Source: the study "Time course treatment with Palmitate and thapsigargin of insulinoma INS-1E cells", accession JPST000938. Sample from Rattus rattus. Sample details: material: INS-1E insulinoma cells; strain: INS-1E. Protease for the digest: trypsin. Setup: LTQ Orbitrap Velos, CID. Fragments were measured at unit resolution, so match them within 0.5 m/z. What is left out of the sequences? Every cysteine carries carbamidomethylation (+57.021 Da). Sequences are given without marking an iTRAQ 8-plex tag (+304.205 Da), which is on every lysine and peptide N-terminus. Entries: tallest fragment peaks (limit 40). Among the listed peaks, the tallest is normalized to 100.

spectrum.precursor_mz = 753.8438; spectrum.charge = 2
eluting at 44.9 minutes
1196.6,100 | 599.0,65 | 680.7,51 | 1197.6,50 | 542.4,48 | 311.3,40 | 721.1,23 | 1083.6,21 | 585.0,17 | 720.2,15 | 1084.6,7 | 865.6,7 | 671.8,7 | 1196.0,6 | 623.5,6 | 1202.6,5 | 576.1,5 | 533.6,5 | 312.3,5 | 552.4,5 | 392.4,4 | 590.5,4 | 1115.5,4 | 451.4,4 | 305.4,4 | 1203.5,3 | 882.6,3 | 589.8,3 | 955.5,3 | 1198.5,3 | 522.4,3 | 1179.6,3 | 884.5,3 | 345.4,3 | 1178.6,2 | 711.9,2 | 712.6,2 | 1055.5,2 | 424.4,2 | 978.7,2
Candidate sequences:
1. SCAQNW(diox)IYE | 0.90
Elemental formula: C58[13C]7H95N16[15N]O22S; Theoretical neutral mass: 1505.6763 Da; Precursor error: -2.2 ppm; Bonds covered: 6 of 8; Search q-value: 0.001; Source protein: Nucleoside diphosphate kinase A (Nme1, Q05982); Location: 144-152; Neutral mass: 1505.673 Da
Assignments: 311.3 y2, 392.4 b1, 424.4 y3, 552.4 b2, 623.5 b3, 865.6 b5, 884.5 y6, 955.5 y7, 1083.6 b6, 1084.6 b6 isotope, 1115.5 y8, 1178.6 b7-H2O, 1179.6 b7-NH3, 1196.6 b7, 1197.6 b7 isotope